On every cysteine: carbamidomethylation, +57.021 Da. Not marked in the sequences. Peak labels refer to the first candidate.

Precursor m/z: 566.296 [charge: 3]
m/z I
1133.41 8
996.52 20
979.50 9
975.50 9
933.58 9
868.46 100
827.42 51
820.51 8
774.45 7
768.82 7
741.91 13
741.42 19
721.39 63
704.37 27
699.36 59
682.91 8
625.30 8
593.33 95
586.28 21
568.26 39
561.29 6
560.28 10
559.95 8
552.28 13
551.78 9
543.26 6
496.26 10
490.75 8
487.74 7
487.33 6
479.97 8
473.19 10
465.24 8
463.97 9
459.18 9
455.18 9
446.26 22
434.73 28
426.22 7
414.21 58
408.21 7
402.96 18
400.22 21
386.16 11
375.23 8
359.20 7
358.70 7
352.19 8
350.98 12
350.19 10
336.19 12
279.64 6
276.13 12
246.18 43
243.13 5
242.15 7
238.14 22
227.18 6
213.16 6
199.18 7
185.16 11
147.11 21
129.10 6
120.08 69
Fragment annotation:
- immonium F, 120.08
- y1-H2O, 129.10
- y1, 147.11
- int IL-CO, 199.18
- int IL, 227.18
- int LQ, 242.15
- y2, 246.18
- int QF, 276.13
- y6-H2O 2+, 352.19
- y3, 375.23
- y7-NH3 2+, 426.22
- y7 2+, 434.73
- y4, 446.26
- y5, 593.33
- y6-NH3, 704.37
- y6, 721.39
- y7, 868.46
- y8-NH3, 979.50
- y8, 996.52
Proposed sequence: [+42.0106]-HAHSILQFQFAEVK - 0.90
Modified residues: acetylation on the N-terminus
Molecular formula: C79H117N21O21
Calculated mass: 1695.8733 Da
Cleavages seen: 8 of 13
Protein match: Leucine-rich repeat flightless-interacting protein 1 (LRRFIP1, Q32MZ4)
Taxon: Homo sapiens
Observed mass: 1695.866 Da
Residues the ladder does not order: H1-L6

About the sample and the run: The sample was taken from Homo sapiens. Peptides were generated by digestion with trypsin. Fragmentation by HCD.